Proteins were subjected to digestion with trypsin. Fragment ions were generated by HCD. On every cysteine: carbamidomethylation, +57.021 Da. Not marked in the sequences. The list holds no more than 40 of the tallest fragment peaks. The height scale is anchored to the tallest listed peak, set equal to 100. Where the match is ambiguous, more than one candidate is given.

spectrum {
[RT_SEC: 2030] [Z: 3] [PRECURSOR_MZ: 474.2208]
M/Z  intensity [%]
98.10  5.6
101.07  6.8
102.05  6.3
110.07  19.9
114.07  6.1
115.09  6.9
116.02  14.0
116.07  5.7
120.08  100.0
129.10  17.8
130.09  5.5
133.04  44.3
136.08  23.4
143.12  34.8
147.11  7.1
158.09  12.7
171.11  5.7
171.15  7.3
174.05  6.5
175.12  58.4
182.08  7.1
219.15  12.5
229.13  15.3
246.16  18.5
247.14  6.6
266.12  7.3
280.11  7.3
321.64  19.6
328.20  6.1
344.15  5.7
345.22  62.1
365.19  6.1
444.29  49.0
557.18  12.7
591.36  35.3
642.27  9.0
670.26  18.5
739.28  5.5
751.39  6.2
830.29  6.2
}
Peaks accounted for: imm H at 110.07 | imm F at 120.08 | a1 at 133.04 | internal GL-CO at 143.12 | y1-NH3 at 158.09 | internal GL at 171.11 | y1 at 175.12 | internal FV-CO at 219.15 | y2-NH3 at 229.13 | y2 at 246.16 | internal FV at 247.14 | y3-NH3 at 328.20 | y3 at 345.22 | y4 at 444.29 | b5 at 557.18 | y5 at 591.36 | a6 at 642.27 | b6 at 670.26 | y6 at 751.39 | b7 at 830.29
Peptide: CSHDGLCFVVAR
Match confidence: very strong, 99%
Alternatives: nothing close
PTMs: only the fixed ones
Elemental formula: C59H93N19O18S2
Matched intensity: 75%
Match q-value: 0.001
Neutral mass: 1419.641 Da
Termini: one end was not made by the enzyme
Residues the ladder does not order: C1-G5